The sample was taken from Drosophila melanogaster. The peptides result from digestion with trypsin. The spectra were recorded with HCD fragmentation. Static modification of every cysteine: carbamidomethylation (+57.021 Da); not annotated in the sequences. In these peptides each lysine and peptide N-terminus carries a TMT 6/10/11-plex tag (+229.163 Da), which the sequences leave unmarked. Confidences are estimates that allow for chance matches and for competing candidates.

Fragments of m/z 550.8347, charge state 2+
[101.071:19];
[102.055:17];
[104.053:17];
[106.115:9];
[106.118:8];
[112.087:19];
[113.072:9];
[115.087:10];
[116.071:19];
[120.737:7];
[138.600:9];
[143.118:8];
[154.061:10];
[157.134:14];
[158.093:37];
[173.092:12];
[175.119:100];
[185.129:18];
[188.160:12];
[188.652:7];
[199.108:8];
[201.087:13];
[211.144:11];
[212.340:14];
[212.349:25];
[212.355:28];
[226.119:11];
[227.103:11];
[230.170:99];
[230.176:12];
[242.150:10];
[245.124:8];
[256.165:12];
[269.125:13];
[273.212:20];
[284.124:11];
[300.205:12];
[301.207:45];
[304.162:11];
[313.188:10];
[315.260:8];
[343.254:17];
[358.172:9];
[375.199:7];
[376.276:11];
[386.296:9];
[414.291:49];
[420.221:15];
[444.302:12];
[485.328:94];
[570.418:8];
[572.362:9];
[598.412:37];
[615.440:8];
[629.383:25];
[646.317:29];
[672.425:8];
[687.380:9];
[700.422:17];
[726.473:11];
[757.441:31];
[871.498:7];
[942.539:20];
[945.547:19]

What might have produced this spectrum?
ALALQAER [very strong]

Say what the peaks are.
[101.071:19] [immonium Q];
[102.055:17] [immonium E];
[104.053:17] [unknown];
[106.115:9] [unknown];
[106.118:8] [unknown];
[112.087:19] [immonium R-NH3];
[113.072:9] [unknown];
[115.087:10] [unknown];
[116.071:19] [unknown];
[120.737:7] [unknown];
[138.600:9] [unknown];
[143.118:8] [unknown];
[154.061:10] [unknown];
[157.134:14] [unknown];
[158.093:37] [y1-NH3];
[173.092:12] [unknown];
[175.119:100] [y1];
[185.129:18] [unknown];
[188.160:12] [unknown];
[188.652:7] [unknown];
[199.108:8] [unknown];
[201.087:13] [unknown];
[211.144:11] [unknown];
[212.340:14] [unknown];
[212.349:25] [unknown];
[212.355:28] [unknown];
[226.119:11] [unknown];
[227.103:11] [unknown];
[230.170:99] [intact tag];
[230.176:12] [unknown];
[242.150:10] [unknown];
[245.124:8] [unknown];
[256.165:12] [unknown];
[269.125:13] [unknown];
[273.212:20] [a1];
[284.124:11] [unknown];
[300.205:12] [unknown];
[301.207:45] [b1];
[304.162:11] [y2];
[313.188:10] [int ALQ];
[315.260:8] [unknown];
[343.254:17] [unknown];
[358.172:9] [y3-NH3];
[375.199:7] [y3];
[376.276:11] [unknown];
[386.296:9] [a2];
[414.291:49] [b2];
[420.221:15] [unknown];
[444.302:12] [unknown];
[485.328:94] [b3];
[570.418:8] [a4];
[572.362:9] [unknown];
[598.412:37] [b4];
[615.440:8] [unknown];
[629.383:25] [unknown];
[646.317:29] [unknown];
[672.425:8] [unknown];
[687.380:9] [y6];
[700.422:17] [unknown];
[726.473:11] [b5];
[757.441:31] [unknown];
[871.498:7] [unknown];
[942.539:20] [unknown];
[945.547:19] [unknown]

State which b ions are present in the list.
b1, b2, b3, b4 and b5.

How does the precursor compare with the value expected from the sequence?
Using the theoretical m/z of 550.8349, one obtains an error of -0.4 ppm.